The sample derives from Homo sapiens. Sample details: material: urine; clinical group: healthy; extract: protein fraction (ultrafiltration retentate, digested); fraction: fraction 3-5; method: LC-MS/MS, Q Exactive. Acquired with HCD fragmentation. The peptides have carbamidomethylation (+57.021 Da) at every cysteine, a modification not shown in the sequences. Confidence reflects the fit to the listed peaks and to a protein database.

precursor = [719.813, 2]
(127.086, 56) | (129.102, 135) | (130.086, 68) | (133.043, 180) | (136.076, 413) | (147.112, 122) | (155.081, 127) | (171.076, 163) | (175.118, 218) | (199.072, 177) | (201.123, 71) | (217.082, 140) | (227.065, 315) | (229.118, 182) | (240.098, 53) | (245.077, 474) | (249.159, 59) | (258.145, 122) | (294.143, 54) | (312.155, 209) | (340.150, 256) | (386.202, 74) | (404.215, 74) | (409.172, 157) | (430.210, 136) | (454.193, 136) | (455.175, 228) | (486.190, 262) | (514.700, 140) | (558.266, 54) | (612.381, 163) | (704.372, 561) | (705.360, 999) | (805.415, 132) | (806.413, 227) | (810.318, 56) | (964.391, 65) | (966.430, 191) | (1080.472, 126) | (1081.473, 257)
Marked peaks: y1 +K at 147.112, y3 +Q(+0.98)Q at 404.215, y6 +PGF at 705.360, y7 +T at 806.413, y8 +C at 966.430, y9 +D at 1081.473, b2 +ED at 245.077, y1-H2O at 129.102, y1-NH3 at 130.086, y2-NH3 at 258.145, y3-H2O at 386.202, b2-H2O at 227.065, b3-H2O at 340.150, b4-H2O at 455.175, a2 at 217.082, int(PG-CO) at 127.086, int(PG) at 155.081, int(DL-CO) at 201.123, int(DL) at 229.118, immonium C(cam) at 133.043
Possible peptides:
1. EDLDCTPGFQ(+0.98)QK - tentative, 50%
2. EDLDCTPGFQQ(+0.98)K - tentative, 45%
Protein match: Cadherin-13 (CDH13, P55290)
Protein positions: 23-34
Organism: Homo sapiens